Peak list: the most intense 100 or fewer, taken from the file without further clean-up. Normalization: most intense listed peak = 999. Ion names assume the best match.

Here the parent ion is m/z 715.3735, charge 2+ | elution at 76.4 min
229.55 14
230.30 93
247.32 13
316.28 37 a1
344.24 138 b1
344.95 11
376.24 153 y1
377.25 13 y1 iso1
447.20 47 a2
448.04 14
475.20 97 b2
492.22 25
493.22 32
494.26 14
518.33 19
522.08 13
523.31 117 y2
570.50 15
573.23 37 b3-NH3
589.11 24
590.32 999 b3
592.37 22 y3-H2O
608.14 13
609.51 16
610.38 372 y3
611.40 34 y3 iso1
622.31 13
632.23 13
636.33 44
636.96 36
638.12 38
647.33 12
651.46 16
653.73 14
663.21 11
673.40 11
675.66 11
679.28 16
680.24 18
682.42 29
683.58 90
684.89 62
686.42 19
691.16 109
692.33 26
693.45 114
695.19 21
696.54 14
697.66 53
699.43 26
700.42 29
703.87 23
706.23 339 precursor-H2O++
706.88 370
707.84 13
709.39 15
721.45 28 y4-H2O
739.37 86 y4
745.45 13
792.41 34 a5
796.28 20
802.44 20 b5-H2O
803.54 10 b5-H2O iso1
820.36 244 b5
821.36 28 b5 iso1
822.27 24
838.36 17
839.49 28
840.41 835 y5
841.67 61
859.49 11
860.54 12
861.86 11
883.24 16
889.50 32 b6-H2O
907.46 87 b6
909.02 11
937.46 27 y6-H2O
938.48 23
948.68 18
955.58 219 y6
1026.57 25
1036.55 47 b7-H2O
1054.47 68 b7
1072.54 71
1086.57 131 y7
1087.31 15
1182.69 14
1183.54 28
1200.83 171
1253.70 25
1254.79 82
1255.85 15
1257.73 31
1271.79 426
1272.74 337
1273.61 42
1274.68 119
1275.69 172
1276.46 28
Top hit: (+229.16)-NMDTESFK(+229.16) (confident)
Modifications: a TMT 6/10/11-plex tag on the N-terminus and a TMT 6/10/11-plex tag on K8
Elemental formula: C56[13C]8H102N12[15N]2O20S
Theoretical neutral mass: 1428.7325 Da
Precursor error: -0.0 ppm
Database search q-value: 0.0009
Precursor neutral mass: 1428.732 Da

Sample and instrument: Biological source: Paratrimastix pyriformis. Experimental condition: material: cells; tmt channels: differential centrifugation subcellular fractions (LOPIT). Proteins were cut into peptides with trypsin. Instrument used: Orbitrap Fusion. Fragmentation used: CID. Fragments were measured at unit resolution, so match them within 0.5 m/z.